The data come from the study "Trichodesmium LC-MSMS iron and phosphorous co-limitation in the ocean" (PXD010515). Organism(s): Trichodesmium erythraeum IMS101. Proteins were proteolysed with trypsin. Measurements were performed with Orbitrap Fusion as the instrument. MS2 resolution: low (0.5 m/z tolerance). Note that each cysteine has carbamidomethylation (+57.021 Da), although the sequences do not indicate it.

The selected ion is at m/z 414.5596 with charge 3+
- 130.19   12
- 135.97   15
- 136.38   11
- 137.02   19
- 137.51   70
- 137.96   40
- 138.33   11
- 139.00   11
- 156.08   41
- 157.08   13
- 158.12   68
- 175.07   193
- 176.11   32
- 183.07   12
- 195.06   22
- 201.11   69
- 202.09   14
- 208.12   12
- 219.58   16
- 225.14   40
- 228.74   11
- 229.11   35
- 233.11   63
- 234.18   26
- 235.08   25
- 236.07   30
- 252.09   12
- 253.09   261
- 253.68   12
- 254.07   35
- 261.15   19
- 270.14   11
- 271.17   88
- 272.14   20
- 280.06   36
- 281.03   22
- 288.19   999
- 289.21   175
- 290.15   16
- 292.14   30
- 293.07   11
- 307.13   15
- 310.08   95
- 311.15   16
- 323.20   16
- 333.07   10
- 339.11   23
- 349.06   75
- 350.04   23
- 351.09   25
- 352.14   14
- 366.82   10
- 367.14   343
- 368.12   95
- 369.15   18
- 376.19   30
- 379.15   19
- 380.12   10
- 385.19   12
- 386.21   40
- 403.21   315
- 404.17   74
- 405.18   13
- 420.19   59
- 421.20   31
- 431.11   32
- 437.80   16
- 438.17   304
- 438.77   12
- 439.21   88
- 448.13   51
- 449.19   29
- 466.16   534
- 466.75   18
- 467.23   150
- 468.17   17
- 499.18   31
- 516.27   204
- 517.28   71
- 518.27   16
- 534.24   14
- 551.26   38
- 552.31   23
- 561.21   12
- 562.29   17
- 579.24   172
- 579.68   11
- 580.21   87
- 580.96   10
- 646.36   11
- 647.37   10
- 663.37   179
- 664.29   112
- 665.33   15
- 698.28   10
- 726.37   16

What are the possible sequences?
DHGGVIFLDLR
Match confidence: 0.99

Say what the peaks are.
{"y1-NH3": 158.12, "y1": 175.07, "b2": 253.09, "y2-NH3": 271.17, "y2": 288.19, "b3-H2O": 292.14, "b3": 310.08, "b4-H2O": 349.06, "b4-H2O M+1": 350.04, "b4": 367.14, "b4 M+1": 368.12, "y3-NH3": 386.21, "y3": 403.21, "y3 M+1": 404.17, "b8^2": 420.19, "y7^2": 438.17, "b5-H2O": 448.13, "b5": 466.16, "y4": 516.27, "y4 M+1": 517.28, "b6": 579.24, "y5": 663.37}

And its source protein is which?
Aspartate--tRNA(Asp/Asn) ligase (aspS, Q112K0), residues 29 to 39.

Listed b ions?
b2, b3, b4, b5, b6 and b8.

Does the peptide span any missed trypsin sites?
No missed sites.